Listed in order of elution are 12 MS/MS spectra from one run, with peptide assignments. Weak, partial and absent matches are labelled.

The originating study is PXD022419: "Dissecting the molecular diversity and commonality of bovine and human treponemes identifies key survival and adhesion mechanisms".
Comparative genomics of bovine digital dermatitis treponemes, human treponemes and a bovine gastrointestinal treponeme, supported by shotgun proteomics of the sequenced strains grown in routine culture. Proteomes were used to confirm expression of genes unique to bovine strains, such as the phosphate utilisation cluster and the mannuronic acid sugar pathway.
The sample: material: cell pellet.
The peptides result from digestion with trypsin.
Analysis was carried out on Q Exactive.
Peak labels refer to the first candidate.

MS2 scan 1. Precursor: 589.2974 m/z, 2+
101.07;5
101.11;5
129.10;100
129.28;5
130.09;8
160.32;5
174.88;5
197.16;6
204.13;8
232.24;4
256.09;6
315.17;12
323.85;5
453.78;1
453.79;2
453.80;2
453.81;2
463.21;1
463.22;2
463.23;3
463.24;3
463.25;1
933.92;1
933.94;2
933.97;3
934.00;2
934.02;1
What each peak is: 129.10 y1-H2O, 315.17 y3-NH3, 204.13 y2, 130.09 y1-NH3, 101.11 a1, 101.07 imm Q, 463.23 y4
Best candidate: KLAEDSAMQGK
Posterior probability: 0.60

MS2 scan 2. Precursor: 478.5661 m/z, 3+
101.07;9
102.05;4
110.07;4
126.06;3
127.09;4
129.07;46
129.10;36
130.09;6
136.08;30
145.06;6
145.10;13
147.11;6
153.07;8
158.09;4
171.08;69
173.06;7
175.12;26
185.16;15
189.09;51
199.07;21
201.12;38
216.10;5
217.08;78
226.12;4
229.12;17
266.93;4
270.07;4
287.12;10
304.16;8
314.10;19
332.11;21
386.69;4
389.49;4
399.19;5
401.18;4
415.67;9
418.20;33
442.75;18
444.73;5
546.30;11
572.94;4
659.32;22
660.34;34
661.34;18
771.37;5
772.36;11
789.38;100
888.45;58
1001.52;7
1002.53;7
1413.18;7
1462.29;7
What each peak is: 789.38 y6, 217.08 b2, 888.45 y7, 189.09 a2, 201.12 int(DL-CO), 660.34 y5, 418.20 y3, 175.12 y1, 199.07 b2-H2O, 332.11 int(DTD), 314.10 int(DTD-H2O), 229.12 int(DL), 546.30 y4, 772.36 y6-NH3, 304.16 y2, 444.73 y7^2, 771.37 y6-H2O, 158.09 y1-NH3, 401.18 y3-NH3, 102.05 imm E
Best candidate: TDTDLVENKNER
Posterior probability: 0.98
Mass error: -2.0 ppm
Residues whose order the peaks leave open: T1-D2, T3-L5

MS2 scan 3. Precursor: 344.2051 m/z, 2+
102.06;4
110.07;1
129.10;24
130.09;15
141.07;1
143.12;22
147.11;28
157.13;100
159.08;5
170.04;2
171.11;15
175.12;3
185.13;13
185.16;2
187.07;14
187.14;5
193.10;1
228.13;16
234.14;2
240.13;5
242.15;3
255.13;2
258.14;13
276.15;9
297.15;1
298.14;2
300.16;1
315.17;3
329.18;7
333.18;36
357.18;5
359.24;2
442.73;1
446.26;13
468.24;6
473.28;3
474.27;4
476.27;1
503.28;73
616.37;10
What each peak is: 157.13 a2, 503.28 y5, 333.18 y3, 147.11 y1, 129.10 y1-H2O, 143.12 int(LG-CO), 228.13 int(GLG), 171.11 int(LG), 130.09 y1-NH3, 187.07 int(GE), 258.14 y2-H2O, 185.13 b2, 446.26 y4, 616.37 y6, 276.15 y2, 357.18 int(GLGE), 159.08 int(GE-CO), 102.06 imm E, 315.17 y3-H2O, 242.15 b3, 300.16 int(LGE)
Best candidate: ALGLGEK
Posterior probability: 0.99
Mass error: -0.9 ppm
Residues whose order the peaks leave open: none

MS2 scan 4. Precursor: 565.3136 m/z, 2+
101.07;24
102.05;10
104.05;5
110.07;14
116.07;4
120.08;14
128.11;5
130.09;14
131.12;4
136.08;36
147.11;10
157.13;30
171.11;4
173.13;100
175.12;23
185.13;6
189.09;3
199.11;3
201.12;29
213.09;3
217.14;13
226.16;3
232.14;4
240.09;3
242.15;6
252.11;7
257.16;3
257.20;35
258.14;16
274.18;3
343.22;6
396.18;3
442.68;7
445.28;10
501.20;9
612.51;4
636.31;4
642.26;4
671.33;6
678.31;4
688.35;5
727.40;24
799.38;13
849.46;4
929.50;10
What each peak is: 173.13 a2, 201.12 b2, 101.07 imm Q, 258.14 y2-NH3, 130.09 y1-NH3, 147.11 y1, 445.28 y4, 929.50 y8, 671.33 y6-NH3, 688.35 y6, 257.16 y2-H2O
Best candidate: TVLQQDGLQK
Posterior probability: 0.90
Mass error: -1.1 ppm
Residues whose order the peaks leave open: T1-V2, L3-Q4, Q5-D6, G7-Q9

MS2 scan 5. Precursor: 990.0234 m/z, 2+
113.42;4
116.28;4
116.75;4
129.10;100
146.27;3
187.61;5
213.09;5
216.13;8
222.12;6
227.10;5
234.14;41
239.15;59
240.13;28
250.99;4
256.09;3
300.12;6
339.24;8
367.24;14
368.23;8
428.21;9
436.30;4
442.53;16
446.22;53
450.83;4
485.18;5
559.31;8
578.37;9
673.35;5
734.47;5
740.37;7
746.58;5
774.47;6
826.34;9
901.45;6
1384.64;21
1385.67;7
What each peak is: 129.10 y1-H2O, 239.15 b2-H2O, 446.22 y4, 234.14 y2, 240.13 b2-NH3, 367.24 b3-H2O, 578.37 b5-NH3, 428.21 y4-H2O, 339.24 int(KPI), 559.31 y5, 216.13 y2-H2O, 368.23 b3-NH3, 740.37 y13-H2O^2, 300.12 int(PDS), 485.18 int(PEEE), 227.10 int(PE), 673.35 y6, 213.09 int(PD)
Best candidate: QKKPIPEEENLNLPDSK
Posterior probability: 0.90
Mass error: -2.5 ppm
Residues whose order the peaks leave open: Q1-L11, P14-D15, S16-K17

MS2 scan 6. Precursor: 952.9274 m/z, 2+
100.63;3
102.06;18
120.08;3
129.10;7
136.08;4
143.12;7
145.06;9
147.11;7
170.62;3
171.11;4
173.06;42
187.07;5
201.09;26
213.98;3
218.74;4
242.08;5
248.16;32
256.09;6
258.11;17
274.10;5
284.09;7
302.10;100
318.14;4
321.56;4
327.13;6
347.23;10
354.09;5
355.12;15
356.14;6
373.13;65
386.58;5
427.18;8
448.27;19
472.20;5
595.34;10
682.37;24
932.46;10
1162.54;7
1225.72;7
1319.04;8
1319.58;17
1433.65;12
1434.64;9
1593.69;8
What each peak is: 302.10 b3, 373.13 b4, 173.06 b2, 248.16 y2, 201.09 int(EA), 682.37 y6, 448.27 y4, 102.06 imm E, 258.11 int(GEA), 355.12 b4-H2O, 1433.65 y13, 932.46 y8, 347.23 y3, 595.34 y5, 145.06 a2, 143.12 int(AV-CO), 147.11 y1, 284.09 b3-H2O, 129.10 y1-H2O, 187.07 int(GE), 472.20 b5, 274.10 a3, 171.11 int(AV), 136.08 imm Y, 120.08 imm F
Best candidate: DGEAVNGTNDSYSFTVTK
Posterior probability: 0.99
Mass error: -1.7 ppm
Residues whose order the peaks leave open: D1-G2, N6-D10, S11-Y12

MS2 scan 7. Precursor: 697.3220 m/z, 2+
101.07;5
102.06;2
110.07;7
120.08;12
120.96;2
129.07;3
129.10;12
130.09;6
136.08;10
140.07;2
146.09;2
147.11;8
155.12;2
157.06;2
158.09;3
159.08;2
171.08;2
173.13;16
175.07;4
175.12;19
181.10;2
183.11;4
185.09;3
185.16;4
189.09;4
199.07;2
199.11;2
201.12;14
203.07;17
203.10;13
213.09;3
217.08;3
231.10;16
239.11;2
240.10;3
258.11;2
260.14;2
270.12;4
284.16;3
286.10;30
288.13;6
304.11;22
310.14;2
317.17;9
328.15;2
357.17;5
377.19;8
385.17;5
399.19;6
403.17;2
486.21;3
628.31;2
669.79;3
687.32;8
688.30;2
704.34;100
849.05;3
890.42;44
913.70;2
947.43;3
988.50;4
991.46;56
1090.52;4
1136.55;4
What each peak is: 704.34 y6, 991.46 y8, 890.42 y7, 286.10 b3-H2O, 304.11 b3, 175.12 y1, 203.07 b2, 173.13 int(TV-CO), 231.10 int(TE), 201.12 int(TV), 203.10 int(TE-CO), 377.19 y3, 687.32 y6-NH3, 399.19 int(PTEA), 288.13 int(TW), 385.17 b4-H2O, 183.11 int(TV-H2O), 270.12 int(TW-H2O), 189.09 int(DT-CO), 175.07 a2, 213.09 int(TE-H2O), 486.21 b5-H2O, 217.08 int(DT), 158.09 y1-NH3, 199.07 int(DT-H2O), 199.11 int(PT), 102.06 imm E, 181.10 int(PT-H2O), 260.14 int(TW-CO)
Best candidate: SDTVTWPTEAMR
Posterior probability: 0.99
Mass error: -3.5 ppm
Residues whose order the peaks leave open: S1-D2, P7-E9, A10-M11

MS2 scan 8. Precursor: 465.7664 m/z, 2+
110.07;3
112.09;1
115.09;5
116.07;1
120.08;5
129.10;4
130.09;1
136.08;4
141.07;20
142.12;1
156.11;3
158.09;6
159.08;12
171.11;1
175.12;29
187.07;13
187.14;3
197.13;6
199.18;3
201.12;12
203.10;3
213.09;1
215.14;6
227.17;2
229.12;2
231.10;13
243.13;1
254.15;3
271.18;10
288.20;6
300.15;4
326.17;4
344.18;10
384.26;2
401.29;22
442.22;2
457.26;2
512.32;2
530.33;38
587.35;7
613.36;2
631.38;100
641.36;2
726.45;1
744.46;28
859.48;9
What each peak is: 631.38 y5, 530.33 y4, 175.12 y1, 744.46 y6, 401.29 y3, 231.10 int(TE), 187.07 b2, 201.12 int(DI-CO), 159.08 a2, 271.18 y2-NH3, 344.18 int(ITE), 859.48 y7, 288.20 y2, 215.14 int(IT), 197.13 int(IT-H2O), 158.09 y1-NH3, 300.15 b3, 326.17 int(ITE-H2O), 199.18 int(IL-CO), 187.14 int(IT-CO), 203.10 int(TE-CO), 227.17 int(IL), 512.32 y4-H2O, 384.26 y3-NH3, 229.12 int(DI), 613.36 y5-H2O, 457.26 int(ITEI), 243.13 int(EI), 213.09 int(TE-H2O), 726.45 y6-H2O, 112.09 imm R-NH3
Best candidate: ADITEILR
Posterior probability: 0.99
Mass error: +0.1 ppm
Residues whose order the peaks leave open: none

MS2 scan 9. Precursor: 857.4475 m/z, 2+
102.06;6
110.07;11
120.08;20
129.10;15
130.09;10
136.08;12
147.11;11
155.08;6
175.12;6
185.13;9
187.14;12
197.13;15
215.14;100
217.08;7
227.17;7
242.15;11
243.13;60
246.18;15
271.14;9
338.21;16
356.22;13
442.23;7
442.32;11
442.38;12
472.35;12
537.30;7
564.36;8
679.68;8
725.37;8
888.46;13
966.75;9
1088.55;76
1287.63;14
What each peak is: 215.14 a2, 1088.55 y10, 243.13 b2, 338.21 b3-H2O, 246.18 y2, 129.10 y1-H2O, 1287.63 y13, 356.22 b3, 888.46 y8, 472.35 y4, 242.15 int(LAG), 147.11 y1, 130.09 y1-NH3, 185.13 int(LA), 271.14 int(AGAA), 537.30 b6-H2O, 227.17 int(IL), 102.06 a1
Best candidate: EILAGAAAEGDEDLLVK
Posterior probability: 0.99
Mass error: -1.6 ppm
Residues whose order the peaks leave open: E1-I2, G5-A7, A8-E9, G10-D13

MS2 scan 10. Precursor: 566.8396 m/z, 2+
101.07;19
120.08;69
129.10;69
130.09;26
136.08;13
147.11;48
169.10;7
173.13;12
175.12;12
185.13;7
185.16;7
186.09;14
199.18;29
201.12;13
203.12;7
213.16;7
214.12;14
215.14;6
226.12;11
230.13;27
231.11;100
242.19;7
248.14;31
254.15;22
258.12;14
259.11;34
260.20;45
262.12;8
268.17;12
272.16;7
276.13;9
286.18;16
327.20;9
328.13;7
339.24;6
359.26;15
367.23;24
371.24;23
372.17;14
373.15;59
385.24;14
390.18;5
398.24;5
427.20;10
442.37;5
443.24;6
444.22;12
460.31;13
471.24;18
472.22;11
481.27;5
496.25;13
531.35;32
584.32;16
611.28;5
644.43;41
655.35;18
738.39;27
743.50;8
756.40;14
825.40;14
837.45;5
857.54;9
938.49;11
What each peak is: 129.10 y1-H2O, 120.08 imm F, 373.15 b3-NH3, 147.11 y1, 260.20 y2, 644.43 y6, 259.11 b2-NH3, 531.35 y5, 248.14 a2, 130.09 y1-NH3, 254.15 int(ATV-H2O), 101.07 a1, 471.24 b4-H2O, 655.35 b6-H2O, 584.32 b5-H2O, 286.18 int(LAT), 359.26 y3, 258.12 b2-H2O, 372.17 b3-H2O, 214.12 int(NV), 756.40 b7-H2O, 385.24 int(VLAT), 201.12 int(TV), 460.31 y4, 268.17 int(LAT-H2O), 173.13 int(TV-CO), 472.22 b4-NH3, 857.54 y8, 276.13 b2, 327.20 int(NVL), 262.12 int(FN), 743.50 y7, 213.16 int(VL), 242.19 y2-H2O, 272.16 int(ATV), 185.16 int(VL-CO), 185.13 int(LA), 390.18 b3, 398.24 int(NVLA)
Best candidate: QFNVLATVIK
Posterior probability: 0.99
Mass error: -0.5 ppm
Residues whose order the peaks leave open: Q1-F2

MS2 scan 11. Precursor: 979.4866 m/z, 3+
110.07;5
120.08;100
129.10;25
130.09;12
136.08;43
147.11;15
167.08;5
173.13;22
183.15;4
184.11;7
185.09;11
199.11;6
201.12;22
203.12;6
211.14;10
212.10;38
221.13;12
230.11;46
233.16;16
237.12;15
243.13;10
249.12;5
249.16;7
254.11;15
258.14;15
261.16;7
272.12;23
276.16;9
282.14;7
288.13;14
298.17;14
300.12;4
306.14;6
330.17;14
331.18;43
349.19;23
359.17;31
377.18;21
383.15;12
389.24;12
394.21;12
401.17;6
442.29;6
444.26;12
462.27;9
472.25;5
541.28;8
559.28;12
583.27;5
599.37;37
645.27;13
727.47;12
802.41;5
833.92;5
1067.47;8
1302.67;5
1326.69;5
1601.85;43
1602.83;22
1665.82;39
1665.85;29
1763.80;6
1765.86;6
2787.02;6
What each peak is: 120.08 imm F, 230.11 b3, 136.08 imm Y, 1601.85 y14-CH4SO, 212.10 b3-H2O, 599.37 y5, 359.17 b4-H2O, 1665.85 y14, 129.10 y1-H2O, 349.19 a4, 201.12 int(IS), 173.13 int(IS-CO), 377.18 b4, 233.16 int(FI-CO), 147.11 y1, 258.14 y2-H2O, 330.17 int(SLE), 288.13 int(GTF-H2O), 645.27 int(PTTTED), 727.47 y6, 389.24 y3, 130.09 y1-NH3, 559.28 b6-H2O, 221.13 int(TF-CO), 243.13 int(LE), 211.14 int(PI), 276.16 y2, 261.16 int(FI), 306.14 int(GTF), 199.11 int(PT), 472.25 b5-H2O, 249.12 int(TF), 183.15 int(PI-CO)
Best candidate: AGTFISLESTTYPTTTEDFM[Oxidation]KPIIEK
Posterior probability: 0.90
Mass error: -1.1 ppm
Residues whose order the peaks leave open: A1-T3, I5-Y12, P13-M20, P22-I23

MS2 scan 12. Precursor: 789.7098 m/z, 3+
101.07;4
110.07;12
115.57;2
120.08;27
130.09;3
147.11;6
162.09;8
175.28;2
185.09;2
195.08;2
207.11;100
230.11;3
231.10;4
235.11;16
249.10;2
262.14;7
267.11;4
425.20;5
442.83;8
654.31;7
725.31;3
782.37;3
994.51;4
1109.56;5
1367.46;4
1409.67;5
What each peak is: 207.11 a2, 120.08 imm F, 235.11 b2, 110.07 imm H, 262.14 y2, 654.31 y5, 147.11 y1, 425.20 y3, 231.10 int(ET), 267.11 int(EH), 994.51 y8, 101.07 imm Q, 130.09 y1-NH3, 782.37 y6, 230.11 int(QT), 249.10 int(EH-H2O)
Best candidate: SFETEVEHLWDVLQTQYDK
Posterior probability: 0.90
Mass error: +0.4 ppm
Residues whose order the peaks leave open: S1-F2, E3-D11, V12-L13, T15-Q16